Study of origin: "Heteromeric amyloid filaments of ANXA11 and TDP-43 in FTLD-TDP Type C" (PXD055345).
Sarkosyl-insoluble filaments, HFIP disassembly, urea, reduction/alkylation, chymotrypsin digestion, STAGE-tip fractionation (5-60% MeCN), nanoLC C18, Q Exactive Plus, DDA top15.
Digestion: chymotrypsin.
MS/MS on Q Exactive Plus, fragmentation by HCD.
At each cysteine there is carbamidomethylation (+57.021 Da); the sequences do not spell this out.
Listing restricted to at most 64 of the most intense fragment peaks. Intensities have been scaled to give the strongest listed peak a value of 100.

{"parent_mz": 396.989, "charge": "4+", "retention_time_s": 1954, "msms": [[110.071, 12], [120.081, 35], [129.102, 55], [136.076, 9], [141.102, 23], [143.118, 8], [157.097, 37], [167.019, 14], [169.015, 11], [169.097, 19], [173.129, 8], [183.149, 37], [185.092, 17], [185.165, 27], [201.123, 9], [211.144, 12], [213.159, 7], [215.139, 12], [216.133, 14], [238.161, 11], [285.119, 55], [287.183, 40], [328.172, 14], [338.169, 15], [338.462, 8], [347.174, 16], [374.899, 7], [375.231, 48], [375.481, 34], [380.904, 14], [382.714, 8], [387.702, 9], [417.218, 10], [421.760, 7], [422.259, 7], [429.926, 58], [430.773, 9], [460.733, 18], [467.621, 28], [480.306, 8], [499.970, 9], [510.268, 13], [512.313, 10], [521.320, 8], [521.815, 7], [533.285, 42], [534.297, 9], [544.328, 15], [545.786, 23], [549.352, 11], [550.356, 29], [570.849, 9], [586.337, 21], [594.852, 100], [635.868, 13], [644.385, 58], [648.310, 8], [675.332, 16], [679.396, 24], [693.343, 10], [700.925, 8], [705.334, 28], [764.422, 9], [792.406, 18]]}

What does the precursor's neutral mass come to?
The calculation (m/z − 1.00728) × 4 returns 1583.927 Da.

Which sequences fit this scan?
SPIVTVEPRRRKF 99%

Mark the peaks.
120.081 -> imm. F; 157.097 -> a2; 185.092 -> b2; 287.183 -> y6 3+; 375.231 -> y12 4+; 375.481 -> y12 4+ isotope; 421.760 -> y6-NH3 2+; 422.259 -> y6-NH3 2+ isotope; 429.926 -> y10 3+; 467.621 -> y11 3+; 499.970 -> y12 3+; 544.328 -> y8 2+; 586.337 -> y9-NH3 2+; 594.852 -> y9 2+; 635.868 -> y10-NH3 2+; 644.385 -> y10 2+; 700.925 -> y11 2+